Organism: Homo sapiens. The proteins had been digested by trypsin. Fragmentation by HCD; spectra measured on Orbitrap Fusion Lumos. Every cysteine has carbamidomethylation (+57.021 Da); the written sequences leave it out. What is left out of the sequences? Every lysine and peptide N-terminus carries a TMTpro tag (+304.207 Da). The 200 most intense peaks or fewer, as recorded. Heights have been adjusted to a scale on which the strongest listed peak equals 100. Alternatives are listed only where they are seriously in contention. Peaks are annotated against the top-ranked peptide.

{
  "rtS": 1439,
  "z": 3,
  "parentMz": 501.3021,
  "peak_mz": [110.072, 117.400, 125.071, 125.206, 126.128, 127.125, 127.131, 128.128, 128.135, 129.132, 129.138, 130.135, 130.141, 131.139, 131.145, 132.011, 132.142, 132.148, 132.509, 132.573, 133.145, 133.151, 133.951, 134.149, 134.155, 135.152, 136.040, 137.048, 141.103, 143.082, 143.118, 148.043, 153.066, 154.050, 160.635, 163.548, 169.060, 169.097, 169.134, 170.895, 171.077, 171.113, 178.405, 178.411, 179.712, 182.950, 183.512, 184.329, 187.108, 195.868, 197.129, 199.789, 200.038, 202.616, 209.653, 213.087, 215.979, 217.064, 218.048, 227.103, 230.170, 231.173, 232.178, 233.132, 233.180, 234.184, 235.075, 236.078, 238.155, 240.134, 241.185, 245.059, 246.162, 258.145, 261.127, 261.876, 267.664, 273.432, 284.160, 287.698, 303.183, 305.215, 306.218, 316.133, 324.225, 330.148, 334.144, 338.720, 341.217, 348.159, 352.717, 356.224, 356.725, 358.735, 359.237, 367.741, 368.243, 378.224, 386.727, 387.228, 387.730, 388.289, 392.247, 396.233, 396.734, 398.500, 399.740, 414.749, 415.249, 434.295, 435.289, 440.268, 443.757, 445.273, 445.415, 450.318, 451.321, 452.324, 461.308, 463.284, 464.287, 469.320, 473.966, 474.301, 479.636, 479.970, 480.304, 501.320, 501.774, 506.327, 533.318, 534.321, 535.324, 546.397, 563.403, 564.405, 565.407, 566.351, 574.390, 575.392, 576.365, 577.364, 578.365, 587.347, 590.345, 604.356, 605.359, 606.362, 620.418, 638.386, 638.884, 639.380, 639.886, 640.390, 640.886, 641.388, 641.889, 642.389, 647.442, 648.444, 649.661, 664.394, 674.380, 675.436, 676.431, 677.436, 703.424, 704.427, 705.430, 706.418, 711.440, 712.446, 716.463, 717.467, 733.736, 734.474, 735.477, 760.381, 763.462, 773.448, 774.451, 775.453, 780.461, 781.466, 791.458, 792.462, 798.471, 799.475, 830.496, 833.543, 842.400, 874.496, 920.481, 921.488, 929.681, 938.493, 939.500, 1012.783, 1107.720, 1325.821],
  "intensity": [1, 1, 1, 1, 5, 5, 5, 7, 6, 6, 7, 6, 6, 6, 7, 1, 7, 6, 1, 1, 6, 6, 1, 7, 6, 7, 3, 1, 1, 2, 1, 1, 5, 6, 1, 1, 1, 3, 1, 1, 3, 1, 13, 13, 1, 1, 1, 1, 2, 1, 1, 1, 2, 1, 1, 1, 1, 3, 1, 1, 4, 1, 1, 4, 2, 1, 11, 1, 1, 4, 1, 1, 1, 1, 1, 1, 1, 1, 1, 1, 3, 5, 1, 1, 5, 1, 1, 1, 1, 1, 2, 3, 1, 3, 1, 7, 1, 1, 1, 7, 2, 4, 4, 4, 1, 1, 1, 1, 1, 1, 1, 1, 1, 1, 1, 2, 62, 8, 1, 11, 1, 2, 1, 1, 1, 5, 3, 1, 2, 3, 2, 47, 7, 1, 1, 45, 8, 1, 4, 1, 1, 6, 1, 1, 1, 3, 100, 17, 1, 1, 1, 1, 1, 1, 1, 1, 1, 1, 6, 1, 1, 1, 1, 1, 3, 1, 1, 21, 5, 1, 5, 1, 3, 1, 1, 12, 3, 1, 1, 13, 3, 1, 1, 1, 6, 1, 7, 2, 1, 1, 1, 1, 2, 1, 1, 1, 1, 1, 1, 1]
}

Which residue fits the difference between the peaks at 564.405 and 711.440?
Here the gap is 147.035, a match for methionine (M) with oxidation with its residue mass of 147.035.

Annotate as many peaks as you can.
451.32 = y1 +K; 564.41 = y2 +L; 711.44 = y3 +M[Oxidation]; 356.22 = y3^2; 798.47 = y4 +S; 399.74 = y4^2; 392.25 = b1 +S; 463.28 = b2 +A; 534.32 = b3 +A; 605.36 = b4 +A; 704.43 = b5 +V; 791.46 = b6 +S; 938.49 = b7 +M[Oxidation]; 434.30 = y1-NH3; 546.40 = y2-H2O; 647.44 = y3-CH4SO; 324.23 = y3-CH4SO^2; 734.47 = y4-CH4SO; 780.46 = y4-H2O; 367.74 = y4-CH4SO^2; 833.54 = y5-CH4SO; 440.27 = y5-H2O^2; 445.27 = b2-H2O; 587.35 = b4-H2O; 773.45 = b6-H2O; 874.50 = b7-CH4SO; 920.48 = b7-H2O; 435.29 = a2; 506.33 = a3; 577.36 = a4; 676.43 = a5; 763.46 = a6; 479.97 = parent-CH4SO^3; 143.08 = internal AA; 143.12 = internal AV-CO; 169.10 = internal VS-H2O; 171.11 = internal AV; 187.11 = internal VS; 217.06 = internal SM[Oxidation]-H2O; 233.13 = internal M[Oxidation]L-CO; 235.08 = internal SM[Oxidation]; 240.13 = internal AVS-H2O; 258.15 = internal AVS; 261.13 = internal M[Oxidation]L; 316.13 = internal VSM[Oxidation]-H2O; 330.15 = internal SM[Oxidation]L-H2O; 334.14 = internal VSM[Oxidation]; 348.16 = internal SM[Oxidation]L; 305.22 = tag ion; 126.13 = reporter ion; 127.13 = reporter ion; 127.13 = reporter ion; 128.13 = reporter ion; 128.14 = reporter ion; 129.13 = reporter ion; 129.14 = reporter ion; 130.14 = reporter ion; 130.14 = reporter ion; 131.14 = reporter ion; 131.15 = reporter ion; 132.14 = reporter ion; 132.15 = reporter ion; 133.15 = reporter ion; 133.15 = reporter ion; 134.15 = reporter ion; 134.16 = reporter ion; 135.15 = reporter ion; 236.08 = internal SM[Oxidation] M+1; 306.22 = tag ion M+1; 356.73 = y3^2 M+1; 368.24 = y4-CH4SO^2 M+1; 452.32 = y1 M+1; 464.29 = b2 M+1; 480.30 = parent-CH4SO^3 M+1; 535.32 = b3 M+1; 565.41 = y2 M+1; 578.37 = a4 M+1; 606.36 = b4 M+1; 648.44 = y3-CH4SO M+1; 677.44 = a5 M+1; 705.43 = b5 M+1; 712.45 = y3 M+1; 735.48 = y4-CH4SO M+1; 774.45 = b6-H2O M+1; 775.45 = b6-H2O M+2; 781.47 = y4-H2O M+1; 792.46 = b6 M+1; 799.48 = y4 M+1; 921.49 = b7-H2O M+1; 939.50 = b7 M+1

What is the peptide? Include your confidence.
SAAAVSM[Oxidation]LK
P(correct): 0.99

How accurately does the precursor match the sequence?
Error +0.9 ppm vs. calculated m/z 501.3016.